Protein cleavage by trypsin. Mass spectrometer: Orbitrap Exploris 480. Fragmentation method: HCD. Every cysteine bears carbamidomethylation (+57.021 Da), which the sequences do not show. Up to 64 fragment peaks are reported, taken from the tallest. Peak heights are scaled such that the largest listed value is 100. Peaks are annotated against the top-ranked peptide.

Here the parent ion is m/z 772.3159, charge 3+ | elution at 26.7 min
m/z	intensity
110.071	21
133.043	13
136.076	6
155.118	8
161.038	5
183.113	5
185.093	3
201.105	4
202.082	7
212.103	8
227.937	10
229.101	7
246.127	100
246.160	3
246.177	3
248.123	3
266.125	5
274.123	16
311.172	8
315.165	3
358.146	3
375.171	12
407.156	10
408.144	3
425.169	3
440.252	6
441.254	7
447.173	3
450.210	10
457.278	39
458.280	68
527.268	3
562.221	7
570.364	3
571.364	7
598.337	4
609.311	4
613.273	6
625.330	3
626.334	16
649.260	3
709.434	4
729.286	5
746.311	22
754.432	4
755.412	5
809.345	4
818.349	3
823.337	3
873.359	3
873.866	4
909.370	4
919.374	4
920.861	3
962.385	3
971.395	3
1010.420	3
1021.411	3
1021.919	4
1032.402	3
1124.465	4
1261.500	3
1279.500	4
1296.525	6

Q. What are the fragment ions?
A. immonium H (110.071), a1 (133.043), immonium Y (136.076), internal-PS (185.093), a2 (246.127), internal-HQ (266.125), b2 (274.123), b3 (375.171), y3-H2O (407.156), y3-NH3 (408.144), y3 (425.169), internal-TTDE (447.173), internal-PSHQ (450.210), y4 (562.221), internal-PSHQY (613.273), y5 (649.260), y6-NH3 (729.286), y6 (746.311), y7 (909.370), y16-NH3²⁺ (962.385), y8 (1010.420), y17²⁺ (1021.411), y17²⁺+i (1021.919), y9 (1124.465), y10 (1261.500)

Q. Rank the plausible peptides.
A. CLTTDEYNGHNTYPSHQYD (confidence 99%)